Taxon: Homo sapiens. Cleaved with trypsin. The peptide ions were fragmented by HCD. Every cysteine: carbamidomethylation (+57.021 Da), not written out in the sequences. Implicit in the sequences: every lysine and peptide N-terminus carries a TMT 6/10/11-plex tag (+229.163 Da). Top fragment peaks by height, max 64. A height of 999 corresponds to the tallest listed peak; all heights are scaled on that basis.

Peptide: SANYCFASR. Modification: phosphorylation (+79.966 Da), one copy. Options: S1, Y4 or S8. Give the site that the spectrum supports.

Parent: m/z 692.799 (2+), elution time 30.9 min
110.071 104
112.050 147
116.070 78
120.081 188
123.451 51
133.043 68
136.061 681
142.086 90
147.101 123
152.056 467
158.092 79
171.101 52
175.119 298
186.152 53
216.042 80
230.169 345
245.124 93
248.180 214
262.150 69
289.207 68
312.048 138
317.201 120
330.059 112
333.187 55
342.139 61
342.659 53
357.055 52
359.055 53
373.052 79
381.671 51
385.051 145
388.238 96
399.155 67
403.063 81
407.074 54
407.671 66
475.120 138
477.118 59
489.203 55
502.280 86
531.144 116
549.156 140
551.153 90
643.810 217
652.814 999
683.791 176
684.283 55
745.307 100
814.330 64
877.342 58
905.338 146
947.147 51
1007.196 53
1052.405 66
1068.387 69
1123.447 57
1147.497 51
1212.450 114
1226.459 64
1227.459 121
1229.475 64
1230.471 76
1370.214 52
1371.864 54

Site assignment: Y4 (SANY(ph)CFASR). Judged by b(1) at 317.201, b(2) at 388.238 and b(3) at 502.280, the fit is to Y4 and not to S1. Checked against y(2) at 262.150, b(4) at 745.307 and b(5) at 905.338: Y4 fits, no fit for S8.

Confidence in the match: almost certain, 99%
Ions assigned: 120.081 immonium F, 133.043 immonium C(cam), 158.092 y(1)-NH3, 175.119 y(1), 216.042 immonium Y(ph), 230.169 intact tag, 245.124 y(2)-NH3, 262.150 y(2), 289.207 a(1), 317.201 b(1), 333.187 y(3), 388.238 b(2), 502.280 b(3), 643.810 prec-H3PO4^2+, 683.791 prec-H2O^2+, 684.283 prec-NH3^2+, 745.307 b(4), 877.342 a(5), 905.338 b(5), 1052.405 b(6), 1068.387 y(8), 1123.447 b(7)